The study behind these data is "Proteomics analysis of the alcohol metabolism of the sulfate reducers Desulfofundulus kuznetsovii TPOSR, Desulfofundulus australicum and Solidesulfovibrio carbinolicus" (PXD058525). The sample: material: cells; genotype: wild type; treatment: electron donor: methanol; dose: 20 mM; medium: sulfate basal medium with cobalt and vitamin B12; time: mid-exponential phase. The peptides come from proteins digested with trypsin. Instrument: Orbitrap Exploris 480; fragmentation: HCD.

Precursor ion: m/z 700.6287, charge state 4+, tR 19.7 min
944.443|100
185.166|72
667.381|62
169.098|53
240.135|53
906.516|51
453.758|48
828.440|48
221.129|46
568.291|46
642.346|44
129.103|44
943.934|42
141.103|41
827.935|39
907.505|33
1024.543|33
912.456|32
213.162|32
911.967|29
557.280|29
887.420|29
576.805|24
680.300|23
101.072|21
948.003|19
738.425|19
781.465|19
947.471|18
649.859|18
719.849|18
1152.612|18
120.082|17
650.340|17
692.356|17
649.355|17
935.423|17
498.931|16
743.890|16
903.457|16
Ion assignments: 667.38 [y7], 738.43 [y8 +A], 906.52 [y10 +PA], 453.76 [y10²⁺], 169.10 [b2 +PA], 649.36 [b13²⁺], 827.94 [b17²⁺], 129.10 [y1-H2O], 903.46 [b19-NH3²⁺], 141.10 [a2], 240.14 [APA internal], 101.07 [Q immonium], 649.86 [b13²⁺ iso1], 828.44 [b17²⁺ iso1]
Leading candidate: PAPAPVEDRPAPVQSAAPAAPAAPSAPAPK, 0.60
Measured neutral mass: 2798.486 Da